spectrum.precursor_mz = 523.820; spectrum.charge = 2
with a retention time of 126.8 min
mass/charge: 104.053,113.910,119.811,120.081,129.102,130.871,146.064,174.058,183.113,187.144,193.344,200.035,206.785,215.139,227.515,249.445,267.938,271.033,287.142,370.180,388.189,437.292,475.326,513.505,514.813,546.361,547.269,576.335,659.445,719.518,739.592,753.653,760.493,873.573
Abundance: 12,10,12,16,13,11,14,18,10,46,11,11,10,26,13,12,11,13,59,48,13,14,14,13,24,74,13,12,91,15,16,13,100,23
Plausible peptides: {"[Acetyl]-MLTLASKLK": "99%"}
Elemental formula: C47H87N11O13S
Backbone bonds with an ion: 5 of 8
Taxon: Homo sapiens
Measured neutral mass: 1045.625 Da
Order not fixed by the main ion series: S6-K9
Marked peaks: 475.326 y4 | 546.361 y5 | 659.445 y6 | 760.493 y7 | 873.573 y8 | 437.292 y8++ | 174.058 b1 | 287.142 b2 | 388.189 b3 | 129.102 y1-H2O | 370.180 b3-H2O | 146.064 a1 | 514.813 precursor-H2O++ | 187.144 int. LT-CO | 215.139 int. LT | 104.053 Imm-M

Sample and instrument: Origin (species): Homo sapiens. Recorded for this sample: strain: K562; material: cytoplasmic fraction; extract: total protein; method: nanoLC-MS/MS Q Exactive Plus, data-dependent. The digest was prepared with trypsin. The data were collected using HCD fragmentation.